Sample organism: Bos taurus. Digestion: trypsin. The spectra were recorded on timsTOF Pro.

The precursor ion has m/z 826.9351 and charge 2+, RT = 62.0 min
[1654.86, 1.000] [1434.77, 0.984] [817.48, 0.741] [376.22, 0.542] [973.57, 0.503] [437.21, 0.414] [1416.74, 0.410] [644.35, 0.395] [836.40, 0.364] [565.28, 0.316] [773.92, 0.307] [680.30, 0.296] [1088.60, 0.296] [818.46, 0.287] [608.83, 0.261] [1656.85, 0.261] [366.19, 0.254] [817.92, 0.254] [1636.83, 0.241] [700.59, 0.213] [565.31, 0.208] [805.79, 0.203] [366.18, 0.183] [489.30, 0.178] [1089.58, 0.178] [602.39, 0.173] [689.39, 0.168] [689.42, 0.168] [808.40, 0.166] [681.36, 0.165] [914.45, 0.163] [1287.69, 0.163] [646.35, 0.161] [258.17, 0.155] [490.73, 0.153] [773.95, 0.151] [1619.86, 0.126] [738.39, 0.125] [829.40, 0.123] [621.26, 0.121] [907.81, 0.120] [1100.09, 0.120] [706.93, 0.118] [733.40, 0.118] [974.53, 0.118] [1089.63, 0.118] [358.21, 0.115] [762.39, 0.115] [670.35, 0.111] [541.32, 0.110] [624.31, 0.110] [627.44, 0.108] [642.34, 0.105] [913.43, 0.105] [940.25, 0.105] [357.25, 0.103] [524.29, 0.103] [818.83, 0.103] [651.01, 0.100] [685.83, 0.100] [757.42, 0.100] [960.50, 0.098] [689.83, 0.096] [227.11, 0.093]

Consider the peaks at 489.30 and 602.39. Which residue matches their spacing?
A residue mass of 113.08, that of leucine or isoleucine (L/I), matches the observed gap of 113.09.

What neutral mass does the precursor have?
Result 1651.856 Da; calc: (m/z − 1.00728) × 2.

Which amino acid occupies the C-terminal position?
The residue is lysine (K).

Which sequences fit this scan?
#1 AFFAQDGVQSLLTQK - 99%

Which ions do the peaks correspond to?
y13	1434.77
y7	817.48
y3	376.22
y9	973.57
b4	437.21
y13-H2O	1416.74
y12++	644.35
b8	836.40
b5	565.28
b6	680.30
y10	1088.60
y11++	608.83
p-H2O++	817.92
b3	366.18
y4	489.30
y5	602.39
y6	689.42
a8	808.40
y12	1287.69
y3-H2O	358.21

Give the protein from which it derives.
Transient receptor potential cation channel subfamily M member 4 (TRPM4, A0AAA9TX06), residues 660 to 674.

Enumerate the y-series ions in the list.
y3, y4, y5, y6, y7, y9, y10, y11, y12 and y13.